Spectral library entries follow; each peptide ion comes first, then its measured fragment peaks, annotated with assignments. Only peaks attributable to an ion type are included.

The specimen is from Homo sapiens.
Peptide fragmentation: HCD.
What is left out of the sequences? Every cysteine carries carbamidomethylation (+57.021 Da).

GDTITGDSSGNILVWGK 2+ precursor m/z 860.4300
- 129.102  0.03 y1-H2O
- 147.113  0.02 y1
- 187.145  0.03 int. TI-CO
- 199.180  0.12 int. IL-CO
- 204.134  0.48 y2
- 215.139  0.04 int. TI
- 227.175  0.12 int. IL
- 256.094  0.12 b3-H2O
- 274.103  0.36 b3
- 359.192  0.12 a4
- 369.177  0.28 b4-H2O
- 387.187  0.23 b4
- 390.214  1.00 y3
- 460.240  0.06 a5
- 470.224  0.16 b5-H2O
- 488.236  0.23 b5
- 489.286  0.32 y4
- 527.247  0.06 b6-H2O
- 545.259  0.03 b6
- 602.366  0.26 y5
- 642.276  0.03 b7-H2O
- 660.283  0.06 b7
- 667.341  0.13 y13^2+
- 715.449  0.03 y6
- 723.885  0.09 y14^2+
- 729.298  0.03 b8-H2O
- 747.308  0.07 b8
- 816.331  0.03 b9-H2O
- 851.424  0.27 p-H2O^2+
- 886.512  0.20 y8
- 973.551  0.20 y9
- 1060.578  0.27 y10
- 1100.486  0.03 b12-H2O
- 1175.603  0.19 y11
- 1231.579  0.11 b13
- 1232.627  0.71 y12
- 1312.640  0.09 b14-H2O
- 1315.653  0.03 y13-H2O
- 1330.653  0.21 b14
- 1333.677  0.94 y13
- 1516.732  0.11 b15
How sure: 99%

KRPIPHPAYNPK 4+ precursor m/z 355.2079
- 129.102  0.34 y1-H2O
- 130.087  0.11 y1-NH3
- 134.592  0.09 b2-NH3^2+
- 136.076  0.37 imm(Y)
- 141.103  0.28 int. PA-CO
- 147.113  0.19 y1
- 169.097  0.30 int. PA
- 207.124  0.32 int. PH-CO
- 226.155  0.20 y2-H2O
- 235.119  0.48 int. PH
- 239.661  0.10 b4-NH3^2+
- 244.166  1.00 y2
- 268.177  0.38 b2-NH3
- 278.114  0.08 int. YN
- 288.187  0.16 b5-NH3^2+
- 296.700  0.08 b5^2+
- 332.161  0.14 int. PAY
- 341.182  0.10 y3-NH3
- 345.185  0.45 y6^2+
- 358.209  0.21 y3
- 365.230  0.34 b6^2+
- 367.247  0.11 int. RPI
- 405.243  0.16 b7-NH3^2+
- 413.715  0.08 y7^2+
- 440.761  0.50 b8-NH3^2+
- 446.203  0.31 int. PAYN
- 449.275  0.14 b8^2+
- 462.240  0.08 y8^2+
- 467.346  0.10 a4
- 478.314  0.61 b4-NH3
- 495.340  0.13 b4
- 521.272  0.31 y4
- 522.292  0.08 b9-NH3^2+
- 530.807  0.08 b9^2+
- 575.367  0.14 b5-NH3
- 592.310  0.58 y5
- 689.362  0.68 y6
- 712.426  0.37 b6-NH3
- 729.455  0.10 b6
How sure: 99%

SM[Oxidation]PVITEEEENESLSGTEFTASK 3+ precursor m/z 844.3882
- 130.088  0.04 y1-NH3
- 169.135  0.10 int. PV-CO
- 197.130  0.11 int. PV
- 234.146  0.25 y2
- 235.076  0.45 b2
- 244.093  0.07 int. EN
- 305.184  0.08 y3
- 310.214  0.11 int. PVI
- 378.164  0.06 int. TEF
- 388.134  0.07 int. EEE
- 403.202  0.08 a4
- 406.235  0.12 y4
- 431.198  0.32 b4
- 526.279  0.07 b5-H2O
- 544.282  0.14 b5
- 553.303  0.13 y5
- 774.376  0.08 b7
- 783.386  0.09 y7
- 840.405  0.59 y8
- 909.431  0.12 y9-H2O
- 927.441  1.00 y9
- 1040.530  0.30 y10
- 1127.554  0.42 y11
- 2281.005  0.09 b21-NH3
How sure: 99%

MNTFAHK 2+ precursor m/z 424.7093
- 110.072  0.34 imm(H)
- 120.081  0.09 imm(F)
- 129.103  0.19 y1-H2O
- 130.087  0.12 y1-NH3
- 147.113  0.34 y1
- 209.104  0.12 int. AH
- 229.065  0.31 b2-NH3
- 246.091  0.47 b2
- 266.162  0.24 y2-H2O
- 284.172  0.22 y2
- 355.209  0.27 y3
- 457.220  0.05 int. TFAH
- 484.266  0.07 y4-H2O
- 502.278  0.26 y4
- 585.314  0.11 y5-H2O
- 603.327  1.00 y5
- 699.361  0.24 y6-H2O
- 700.350  0.31 y6-NH3
- 717.369  0.71 y6
How sure: 99%

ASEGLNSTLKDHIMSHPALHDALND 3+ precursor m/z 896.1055
- 110.072  0.28 imm(H)
- 131.082  0.14 a2
- 159.077  0.33 b2
- 187.072  0.15 int. EG
- 228.135  0.19 int. LN
- 231.062  0.31 y2-NH3
- 248.089  0.66 y2
- 253.094  0.19 int. DH
- 270.110  0.21 b3-H2O
- 274.105  0.17 int. SEG
- 345.143  0.31 b4
- 361.174  0.17 y3
- 430.232  0.34 a5
- 440.215  0.18 b5-H2O
- 458.225  0.15 b5
- 534.270  0.26 int. PALHD
- 605.305  0.21 int. PALHDA
- 627.313  0.32 b12^2+
- 683.853  0.22 b13^2+
- 684.299  0.22 y6
- 843.410  0.22 y23^3+
- 852.913  0.17 b16-NH3^2+
- 861.419  0.36 b16^2+
- 890.431  0.99 p-NH3^3+
- 945.468  0.16 b18^2+
- 948.448  0.34 y9-NH3
- 965.471  1.00 y9
- 1002.008  0.27 b19^2+
- 1014.513  0.15 y18^2+
- 1049.022  0.19 y19-H2O^2+
- 1058.027  0.25 y19^2+
- 1070.536  0.22 b20^2+
- 1106.532  0.20 y20-NH3^2+
- 1115.039  0.35 y20^2+
- 1128.046  0.25 b21^2+
- 1163.568  0.41 b22^2+
- 1189.568  0.24 y11
- 1191.588  0.15 y22-NH3^2+
- 1200.107  0.21 y22^2+
- 1220.117  0.32 b23^2+
- 1264.616  0.14 y23^2+
- 1320.606  0.25 y12
How sure: 99%

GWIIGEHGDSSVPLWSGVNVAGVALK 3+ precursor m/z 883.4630
- 110.072  0.05 imm(H)
- 129.103  0.07 y1-H2O
- 147.113  0.14 y1
- 159.092  0.94 imm(W)
- 183.149  0.50 int. PL-CO
- 211.144  0.43 int. PL
- 214.118  0.05 int. VN
- 216.114  0.05 a2
- 228.134  0.08 int. VAG
- 244.108  0.24 b2
- 260.197  0.09 y2
- 300.172  0.05 int. WI
- 331.234  0.25 y3
- 357.191  0.12 b3
- 397.226  0.17 int. PLW
- 430.302  0.06 y4
- 484.255  0.12 int. PLWS
- 487.324  0.27 y5
- 541.279  0.06 int. PLWSG
- 558.362  0.40 y6
- 610.792  0.06 b12-H2O^2+
- 640.342  0.07 int. PLWSGV
- 657.431  0.16 y7
- 659.314  0.05 b13-H2O^2+
- 659.819  0.05 b13-H2O^2+ isotope
- 705.908  0.25 y14^2+
- 771.472  0.45 y8
- 793.399  0.13 b7
- 927.562  0.66 y10
- 965.447  0.11 b9
- 1014.595  1.00 y11
- 1034.472  0.05 b10-H2O
- 1052.480  0.12 b10
- 1121.501  0.33 b11-H2O
- 1139.514  0.21 b11
- 1182.670  0.06 y12-H2O
- 1200.673  0.52 y12
- 1210.588  0.19 a12
- 1220.571  0.58 b12-H2O
- 1238.579  0.72 b12
- 1410.815  0.24 y14
- 1420.716  0.05 a14
- 1448.716  0.31 b14
How sure: 99%